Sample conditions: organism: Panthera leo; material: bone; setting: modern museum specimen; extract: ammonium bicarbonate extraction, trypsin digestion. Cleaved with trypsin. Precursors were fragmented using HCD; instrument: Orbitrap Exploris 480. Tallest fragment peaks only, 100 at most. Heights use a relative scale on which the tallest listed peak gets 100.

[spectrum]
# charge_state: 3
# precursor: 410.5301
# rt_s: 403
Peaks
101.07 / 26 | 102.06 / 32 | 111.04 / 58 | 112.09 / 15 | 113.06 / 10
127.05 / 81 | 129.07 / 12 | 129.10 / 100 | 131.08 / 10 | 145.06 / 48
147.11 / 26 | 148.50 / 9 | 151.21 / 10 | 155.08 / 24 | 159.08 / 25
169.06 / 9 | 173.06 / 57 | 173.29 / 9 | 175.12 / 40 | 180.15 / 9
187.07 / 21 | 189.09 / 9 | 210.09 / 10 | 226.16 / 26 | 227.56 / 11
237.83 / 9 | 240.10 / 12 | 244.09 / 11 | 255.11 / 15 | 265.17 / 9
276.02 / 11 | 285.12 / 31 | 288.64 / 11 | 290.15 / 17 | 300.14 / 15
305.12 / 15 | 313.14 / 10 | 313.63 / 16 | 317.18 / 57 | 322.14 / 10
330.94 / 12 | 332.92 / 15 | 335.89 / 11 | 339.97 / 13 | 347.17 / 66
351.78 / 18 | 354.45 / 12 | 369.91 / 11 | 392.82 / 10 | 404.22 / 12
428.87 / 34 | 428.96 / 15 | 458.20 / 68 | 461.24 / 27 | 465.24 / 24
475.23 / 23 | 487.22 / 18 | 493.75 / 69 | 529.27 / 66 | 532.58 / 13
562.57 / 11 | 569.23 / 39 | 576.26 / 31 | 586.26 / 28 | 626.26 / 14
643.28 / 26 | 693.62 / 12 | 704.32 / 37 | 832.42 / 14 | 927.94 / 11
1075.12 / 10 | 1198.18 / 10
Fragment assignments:
mz,ion
147.11,y(1)
317.18,y(3)
404.22,y(4)
461.24,y(5)
576.26,y(6)
288.64,y(6)++
704.32,y(8)
832.42,y(9)
465.24,y(10)++
493.75,y(11)++
529.27,y(12)++
173.06,b(2)
244.09,b(3)
129.10,y(1)-H2O
145.06,a(2)
Peptide candidates:
* GDAGPKGADGSP[Oxidation]GK - likely